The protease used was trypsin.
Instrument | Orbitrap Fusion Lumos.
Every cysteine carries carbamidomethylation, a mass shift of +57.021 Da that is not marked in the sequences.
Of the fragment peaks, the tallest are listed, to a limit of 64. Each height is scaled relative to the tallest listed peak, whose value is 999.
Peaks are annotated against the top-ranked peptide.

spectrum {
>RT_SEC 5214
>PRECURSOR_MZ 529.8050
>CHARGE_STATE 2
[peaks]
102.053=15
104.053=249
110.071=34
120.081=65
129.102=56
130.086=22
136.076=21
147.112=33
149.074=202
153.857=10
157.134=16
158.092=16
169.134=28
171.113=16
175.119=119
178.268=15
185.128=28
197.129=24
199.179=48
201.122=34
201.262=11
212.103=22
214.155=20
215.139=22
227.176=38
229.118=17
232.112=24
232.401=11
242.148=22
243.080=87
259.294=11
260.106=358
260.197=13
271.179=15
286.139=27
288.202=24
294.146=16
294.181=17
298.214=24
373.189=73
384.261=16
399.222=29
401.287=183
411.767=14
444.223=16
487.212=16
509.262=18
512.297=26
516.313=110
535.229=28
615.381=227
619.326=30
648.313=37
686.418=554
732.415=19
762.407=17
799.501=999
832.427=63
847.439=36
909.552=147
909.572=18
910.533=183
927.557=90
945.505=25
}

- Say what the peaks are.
  - y_1 +R, 175.12
- y_2 +L, 288.20
- y_3 +L, 401.29
- y_4 +D, 516.31
- y_5 +V, 615.38
- y_6 +A, 686.42
- y_7 +L, 799.50
- y_8 +Q, 927.56
- b_2 +MQ, 260.11
- b_3 +L, 373.19
- b_4 +A, 444.22
- y_1-NH3, 158.09
- y_2-NH3, 271.18
- y_3-NH3, 384.26
- y_8-H2O, 909.55
- y_8-NH3, 910.53
- b_2-NH3, 243.08
- a_2, 232.11
- LA-CO internal, 157.13
- AV internal, 171.11
- LA internal, 185.13
- LL-CO internal, 199.18
- DL-CO internal, 201.12
- QL-CO internal, 214.16
- LL internal, 227.18
- DL internal, 229.12
- QL internal, 242.15
- AVD internal, 286.14
- LAVD internal, 399.22
- immonium M, 104.05

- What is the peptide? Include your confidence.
  MQLAVDLLR
Posterior probability: 99%
Could also be: -